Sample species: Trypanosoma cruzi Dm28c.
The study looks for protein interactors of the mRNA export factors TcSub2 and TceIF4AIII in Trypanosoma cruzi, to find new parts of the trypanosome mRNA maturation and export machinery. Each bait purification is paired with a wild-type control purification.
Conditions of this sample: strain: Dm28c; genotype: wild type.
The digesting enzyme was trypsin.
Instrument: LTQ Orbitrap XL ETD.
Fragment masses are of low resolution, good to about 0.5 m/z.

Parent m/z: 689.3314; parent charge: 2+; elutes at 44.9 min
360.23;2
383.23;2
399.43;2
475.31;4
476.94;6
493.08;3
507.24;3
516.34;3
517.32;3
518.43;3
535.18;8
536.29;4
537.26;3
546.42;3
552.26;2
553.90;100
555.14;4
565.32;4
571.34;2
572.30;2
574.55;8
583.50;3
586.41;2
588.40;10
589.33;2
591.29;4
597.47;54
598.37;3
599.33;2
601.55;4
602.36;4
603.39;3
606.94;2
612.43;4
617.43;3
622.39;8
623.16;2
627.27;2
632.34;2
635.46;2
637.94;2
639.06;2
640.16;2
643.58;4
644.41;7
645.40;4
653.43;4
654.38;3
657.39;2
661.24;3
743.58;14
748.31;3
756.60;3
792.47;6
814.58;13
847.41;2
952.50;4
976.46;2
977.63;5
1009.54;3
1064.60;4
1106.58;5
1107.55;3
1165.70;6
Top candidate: ALSPGC[Carbamidomethyl]GIFDNAR (prob. 99%)
Modified residues: carbamidomethylation on C6
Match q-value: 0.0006
Protein match: Calpain-like cysteine peptidase (TCDM_09423, V5BEL3)
Organism: Trypanosoma cruzi
Observed mass: 1376.648 Da
Stretches of unproven order: A1-L2, G7-I8, N11-R13
Assignments:
m/z 360.23: y3
m/z 475.31: y4
m/z 553.90: y10++
m/z 586.41: b6
m/z 588.40: y11-H2O++
m/z 597.47: y11++
m/z 622.39: y5
m/z 792.47: y7
m/z 952.50: y8
m/z 1009.54: y9
m/z 1106.58: y10
m/z 1107.55: y10 13C